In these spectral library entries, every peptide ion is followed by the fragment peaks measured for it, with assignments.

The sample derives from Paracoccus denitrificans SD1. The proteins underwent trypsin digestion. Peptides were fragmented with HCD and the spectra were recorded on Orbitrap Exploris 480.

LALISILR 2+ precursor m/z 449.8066
'66.823','1'
'70.066','5'
'72.082','2'
'79.387','1'
'86.097','100' = imm(L/I)
'91.058','1'
'97.361','1'
'97.366','2'
'120.081','1'
'129.102','1'
'157.134','32' = a2
'169.052','1'
'175.119','8' = y1
'185.112','1'
'185.128','43' = b2
'199.180','17' = internal LI-CO
'227.174','5' = internal LI
'253.189','4'
'271.177','3' = y2-NH3
'288.203','2' = y2
'298.213','12' = b3
'301.205','1' = y5(2+)
'314.205','2' = internal LIS
'361.027','6'
'362.025','4'
'363.023','9'
'401.286','4' = y3
'433.083','1'
'488.319','48' = y4
'488.392','1'
'601.402','33' = y5
'714.487','35' = y6
'785.523','15' = y7
How sure: 99%

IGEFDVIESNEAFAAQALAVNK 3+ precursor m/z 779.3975
'171.113','17' = b2
'175.119','14'
'200.103','16' = internal AQ
'219.113','21' = internal AF
'233.164','14'
'235.105','18'
'244.093','15' = internal NE
'261.156','59' = y2
'263.102','20' = internal FD
'271.139','15' = internal AAQ
'272.124','44'
'300.156','19' = b3
'331.126','16' = internal ESN
'360.224','29' = y3
'391.198','19'
'431.261','59' = y4
'486.304','100'
'544.242','14' = b5-H2O
'544.345','32' = y5
'548.232','15'
'562.250','17' = b5
'615.384','58' = y6
'617.288','26'
'661.319','49' = b6
'726.428','24'
'743.443','44' = y7
'771.374','14'
'774.405','33' = b7
'814.477','83' = y8
'829.391','16'
'885.518','69' = y9
'901.924','20'
'902.425','60'
'958.966','25'
'987.515','21'
'1032.586','48' = y10
'1086.575','18'
'1103.628','18' = y11
'1233.566','28' = b11
'1304.601','43' = b12
How sure: 99%

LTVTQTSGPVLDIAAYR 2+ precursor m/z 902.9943
'129.102','8'
'136.075','12' = imm(Y)
'175.119','21' = y1
'183.149','5'
'187.144','13' = a2
'197.129','19' = b2-H2O
'201.123','20' = internal TV
'212.103','5' = internal TQ-H2O
'215.139','29' = b2
'230.113','31' = internal TQ
'284.161','5' = internal TVT-H2O
'296.197','35' = b3-H2O
'302.171','9' = internal TVT
'311.172','8' = internal VTQ-H2O
'313.151','8' = internal TQT-H2O
'329.181','9' = internal VTQ
'331.161','11' = internal TQT
'338.184','11' = y2
'397.244','14' = b4-H2O
'409.219','15' = y3
'415.256','12' = b4
'430.229','5' = internal TVTQ
'451.124','8'
'480.254','22' = y4
'525.303','5' = b5-H2O
'593.340','27' = y5
'626.353','4' = b6-H2O
'686.864','10' = y13-H2O(2+)
'708.368','27' = y6
'737.888','10' = y14-NH3(2+)
'821.451','21' = y7
'849.445','13'
'1017.572','65' = y9
'1059.585','42'
'1074.594','80' = y10
'1161.630','94' = y11
'1262.675','100' = y12
'1373.713','10' = y13-NH3
'1390.740','28' = y13
'1491.779','28' = y14
How sure: 99%